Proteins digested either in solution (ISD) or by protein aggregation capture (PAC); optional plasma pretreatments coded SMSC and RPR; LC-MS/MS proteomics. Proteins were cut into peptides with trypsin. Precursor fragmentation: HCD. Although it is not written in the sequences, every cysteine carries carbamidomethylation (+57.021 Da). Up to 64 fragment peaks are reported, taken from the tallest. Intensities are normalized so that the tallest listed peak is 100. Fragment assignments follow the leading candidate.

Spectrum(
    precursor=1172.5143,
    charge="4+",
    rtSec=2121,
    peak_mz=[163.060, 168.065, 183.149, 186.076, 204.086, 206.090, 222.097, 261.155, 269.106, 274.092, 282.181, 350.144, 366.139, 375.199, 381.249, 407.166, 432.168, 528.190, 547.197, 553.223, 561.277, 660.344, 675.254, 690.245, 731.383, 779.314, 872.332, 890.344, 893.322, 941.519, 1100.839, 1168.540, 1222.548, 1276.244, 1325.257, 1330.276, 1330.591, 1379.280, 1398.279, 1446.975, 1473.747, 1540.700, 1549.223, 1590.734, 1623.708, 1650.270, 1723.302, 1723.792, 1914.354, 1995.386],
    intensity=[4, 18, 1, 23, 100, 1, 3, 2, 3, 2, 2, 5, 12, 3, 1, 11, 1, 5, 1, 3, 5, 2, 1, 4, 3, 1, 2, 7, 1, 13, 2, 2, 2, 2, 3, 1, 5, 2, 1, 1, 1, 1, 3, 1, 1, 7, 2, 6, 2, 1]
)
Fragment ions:
168.065: oxonium HexNAc-2H2O
186.076: oxonium HexNAc-H2O
204.086: oxonium HexNAc
261.155: y3
269.106: b2
282.181: PIA internal
366.139: oxonium HexHexNAc
375.199: y4
381.249: VPIA internal
432.168: b3
528.190: oxonium Hex2HexNAc
547.197: b4
561.277: y5
660.344: y6
675.254: b5
731.383: y7
872.332: b7-H2O
890.344: b7
941.519: y9
1276.244: Y4+++
1473.747: y14
1650.270: Y1++
Putative IDs: {"MHYDQSQPPYYNVTAM(+15.99)NVPIAVWNGGK carrying about 1591 Da of N-glycan of unsettled composition": 0.90}
Neutral mass: 4686.028 Da